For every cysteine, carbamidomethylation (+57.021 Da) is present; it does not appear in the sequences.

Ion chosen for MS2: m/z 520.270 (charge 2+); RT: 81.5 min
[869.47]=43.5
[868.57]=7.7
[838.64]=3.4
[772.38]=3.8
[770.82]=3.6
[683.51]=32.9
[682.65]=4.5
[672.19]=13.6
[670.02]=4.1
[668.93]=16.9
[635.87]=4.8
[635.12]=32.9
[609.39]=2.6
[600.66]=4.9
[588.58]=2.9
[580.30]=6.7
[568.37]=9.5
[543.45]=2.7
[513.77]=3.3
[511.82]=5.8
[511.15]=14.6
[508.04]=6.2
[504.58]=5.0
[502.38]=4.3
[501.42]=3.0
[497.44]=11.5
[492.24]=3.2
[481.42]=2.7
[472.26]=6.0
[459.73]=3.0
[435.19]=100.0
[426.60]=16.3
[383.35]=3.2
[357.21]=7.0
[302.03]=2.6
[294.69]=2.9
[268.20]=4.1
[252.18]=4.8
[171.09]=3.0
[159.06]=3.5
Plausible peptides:
1. GLWDANDIK[+8.0142] | almost certain
Modified residues: a heavy SILAC label on K9
Molecular formula: C40[13C]6H70N10[15N]2O15
Calculated mass: 1038.5226 Da
Explained intensity: 59%
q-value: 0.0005
Source protein: Fructosamine kinase family protein (NWMN_2487, A0A0H3KF91)
Protein positions: 157-165
Taxon: Staphylococcus aureus
Residues whose order the peaks leave open: G1-L2, I8-K9
Fragment annotation: 268.20 -> y2, 383.35 -> y3, 497.44 -> y4, 568.37 -> y5, 683.51 -> y6, 869.47 -> y7, 435.19 -> y7++, 171.09 -> b2, 357.21 -> b3, 472.26 -> b4, 543.45 -> b5, 772.38 -> b7, 511.15 -> p-H2O++, 159.06 -> Imm-W

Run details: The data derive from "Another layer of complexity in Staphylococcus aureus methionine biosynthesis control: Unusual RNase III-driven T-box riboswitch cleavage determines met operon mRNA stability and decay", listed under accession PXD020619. Taxonomy: Staphylococcus aureus subsp. aureus str. Newman. The digest was prepared with trypsin. Spectra were acquired by CID fragmentation. MS2 resolution: low (0.5 m/z tolerance).